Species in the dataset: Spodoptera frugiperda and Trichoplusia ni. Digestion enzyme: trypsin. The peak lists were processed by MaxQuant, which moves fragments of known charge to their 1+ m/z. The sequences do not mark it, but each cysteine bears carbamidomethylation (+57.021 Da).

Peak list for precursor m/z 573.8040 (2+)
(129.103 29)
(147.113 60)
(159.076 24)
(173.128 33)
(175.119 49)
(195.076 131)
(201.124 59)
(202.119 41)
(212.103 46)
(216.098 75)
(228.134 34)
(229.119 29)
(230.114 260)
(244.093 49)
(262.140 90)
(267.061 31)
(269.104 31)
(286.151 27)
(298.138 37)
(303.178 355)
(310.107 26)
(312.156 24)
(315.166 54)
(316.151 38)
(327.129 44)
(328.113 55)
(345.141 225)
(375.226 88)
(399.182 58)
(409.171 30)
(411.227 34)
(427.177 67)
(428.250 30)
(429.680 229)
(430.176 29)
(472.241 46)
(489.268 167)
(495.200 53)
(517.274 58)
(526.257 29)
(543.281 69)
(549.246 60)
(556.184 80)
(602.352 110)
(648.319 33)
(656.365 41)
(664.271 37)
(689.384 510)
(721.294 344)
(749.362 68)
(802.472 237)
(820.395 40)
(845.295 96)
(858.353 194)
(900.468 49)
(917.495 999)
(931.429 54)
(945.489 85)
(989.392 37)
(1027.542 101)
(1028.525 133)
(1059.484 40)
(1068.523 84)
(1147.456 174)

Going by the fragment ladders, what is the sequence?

The 2+ precursor ion, m/z 573.8040, has neutral mass 1145.593 Da.

y ladder as read from the C-terminus, with water plus a proton (19.018) as the base:
y1 147.113: +128.095 = K
y2 262.140: +115.027 = D
y3 375.226: +113.086 = L/I
y4 489.268: +114.042 = N
y5 602.352: +113.084 = L/I
y6 689.384: +87.032 = S
y7 802.472: +113.088 = L/I
y8 917.495: +115.023 = D
Final y -> MH+: 229.11 = a gap, perhaps Q + T

b ladder, starting at 1.007 for a proton, read from the N-terminus:
b2 230.114: +229.107 = a gap, perhaps Q + T
b3 345.141: +115.027 = D

From these steps alone: [229.107]DLSLNLDK. L = Leu or Ile.

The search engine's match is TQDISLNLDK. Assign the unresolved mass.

229.107 Da is TQ, whose residues add up to 229.106.
Total: 1145.593 Da calculated, 1145.593 Da from the precursor.

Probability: 0.99
Fragment ions: 147.113 [y1] | 262.140 [y2] | 375.226 [y3] | 489.268 [y4] | 602.352 [y5] | 689.384 [y6] | 802.472 [y7] | 917.495 [y8] | 230.114 [b2] | 345.141 [b3] | 129.103 [y1-H2O] | 472.241 [y4-NH3] | 900.468 [y8-NH3] | 1027.542 [y9-H2O] | 1028.525 [y9-NH3] | 212.103 [b2-H2O] | 327.129 [b3-H2O] | 328.113 [b3-NH3] | 202.119 [a2] | 173.128 [int. IS-CO] | 201.124 [int. IS] | 216.098 [int. QD-CO] | 228.134 [int. LN] | 229.119 [int. DI] | 244.093 [int. QD] | 298.138 [int. DIS-H2O] | 315.166 [int. SLN] | 316.151 [int. DIS] | 428.250 [int. ISLN]